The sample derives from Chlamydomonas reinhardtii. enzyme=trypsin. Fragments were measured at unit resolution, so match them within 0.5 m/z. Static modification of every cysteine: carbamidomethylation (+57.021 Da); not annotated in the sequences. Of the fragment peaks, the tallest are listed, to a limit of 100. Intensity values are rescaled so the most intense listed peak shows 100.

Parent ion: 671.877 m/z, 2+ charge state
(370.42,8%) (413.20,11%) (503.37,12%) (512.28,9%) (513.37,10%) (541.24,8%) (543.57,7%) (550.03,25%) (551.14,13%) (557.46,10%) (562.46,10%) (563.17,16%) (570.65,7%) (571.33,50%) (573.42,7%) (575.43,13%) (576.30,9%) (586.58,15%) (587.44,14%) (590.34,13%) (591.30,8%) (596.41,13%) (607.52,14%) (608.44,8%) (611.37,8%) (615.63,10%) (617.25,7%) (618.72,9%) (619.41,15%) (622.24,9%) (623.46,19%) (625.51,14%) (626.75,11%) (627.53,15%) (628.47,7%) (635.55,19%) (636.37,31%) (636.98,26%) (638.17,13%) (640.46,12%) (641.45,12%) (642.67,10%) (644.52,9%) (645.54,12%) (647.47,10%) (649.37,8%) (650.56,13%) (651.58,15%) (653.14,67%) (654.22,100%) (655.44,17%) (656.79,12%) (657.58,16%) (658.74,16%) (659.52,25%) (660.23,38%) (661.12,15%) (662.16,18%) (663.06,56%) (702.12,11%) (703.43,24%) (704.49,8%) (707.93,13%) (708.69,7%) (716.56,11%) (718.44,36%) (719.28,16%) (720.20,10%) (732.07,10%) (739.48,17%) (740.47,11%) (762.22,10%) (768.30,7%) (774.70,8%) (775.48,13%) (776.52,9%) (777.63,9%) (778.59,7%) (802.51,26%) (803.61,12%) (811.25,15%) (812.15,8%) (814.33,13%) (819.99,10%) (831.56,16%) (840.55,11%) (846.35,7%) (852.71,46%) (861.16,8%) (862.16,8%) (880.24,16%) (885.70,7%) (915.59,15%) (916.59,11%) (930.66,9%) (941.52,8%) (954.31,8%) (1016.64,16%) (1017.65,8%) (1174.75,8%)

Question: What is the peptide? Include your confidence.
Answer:
1. APGTTLVQWTLR	0.99

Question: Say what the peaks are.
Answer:
| m/z | ion |
|---|---|
| 541.24 | b6 |
| 575.43 | y4 |
| 636.37 | y11²⁺ |
| 640.46 | b7 |
| 663.06 | precursor-H2O²⁺ |
| 703.43 | y5 |
| 704.49 | y5 13C |
| 768.30 | b8 |
| 802.51 | y6 |
| 803.61 | y6 13C |
| 915.59 | y7 |
| 916.59 | y7 13C |
| 1016.64 | y8 |
| 1017.65 | y8 13C |
| 1174.75 | y10 |

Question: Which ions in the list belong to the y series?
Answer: y4, y5, y6, y7, y8, y10 and y11.

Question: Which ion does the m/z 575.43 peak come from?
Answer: The annotation at m/z 575.43 is y4, which stands for the last 4 residues (WTLR), charge 1+.

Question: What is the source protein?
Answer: CBM20 domain-containing protein (CHLRE_09g394621v5, A0A2K3DEH1), residues 223 to 234.